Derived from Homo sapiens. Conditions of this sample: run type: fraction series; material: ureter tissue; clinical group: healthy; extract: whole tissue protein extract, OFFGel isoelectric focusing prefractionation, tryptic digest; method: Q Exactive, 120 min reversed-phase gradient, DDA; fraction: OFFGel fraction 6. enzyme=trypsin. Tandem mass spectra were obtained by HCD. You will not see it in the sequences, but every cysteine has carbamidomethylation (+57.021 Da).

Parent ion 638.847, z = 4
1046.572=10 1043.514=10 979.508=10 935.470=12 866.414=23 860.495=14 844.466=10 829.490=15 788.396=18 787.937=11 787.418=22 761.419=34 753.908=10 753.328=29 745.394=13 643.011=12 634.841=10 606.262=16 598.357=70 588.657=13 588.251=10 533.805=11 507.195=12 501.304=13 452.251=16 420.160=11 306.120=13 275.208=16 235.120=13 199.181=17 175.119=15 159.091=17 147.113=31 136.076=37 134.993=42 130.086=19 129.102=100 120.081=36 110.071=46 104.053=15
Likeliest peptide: [Gln->pyro-Glu]-QGHNSVFLIKGDKVWVYPPEKK
Est. probability: 0.99
Modified residues: cyclisation to pyroglutamate on the N-terminus
Chemical formula: C121H182N30O31
Theoretical neutral mass: 2551.3587 Da
Explained intensity: 71%
Bonds covered: 14 of 21
Protein: Hemopexin (HPX, P02790)
Species: Homo sapiens
Precursor neutral mass: 2551.359 Da
Order not fixed by the main ion series: Q1-H3, K10-V14, P19-E20
Peak assignments: 110.071: Imm-H; 120.081: Imm-F; 129.102: y1-H2O; 130.086: y1-NH3; 136.076: Imm-Y; 147.113: y1; 159.091: Imm-W; 275.208: y2; 306.120: b3; 420.160: b4; 452.251: internal PPEK; 501.304: y4; 507.195: b5; 588.251: b6-H2O; 598.357: y5; 606.262: b6; 745.394: b14-NH3(2+); 753.328: b7; 753.908: b14(2+); 761.419: y6; 860.495: y7; 866.414: b8; 979.508: b9; 1046.572: y8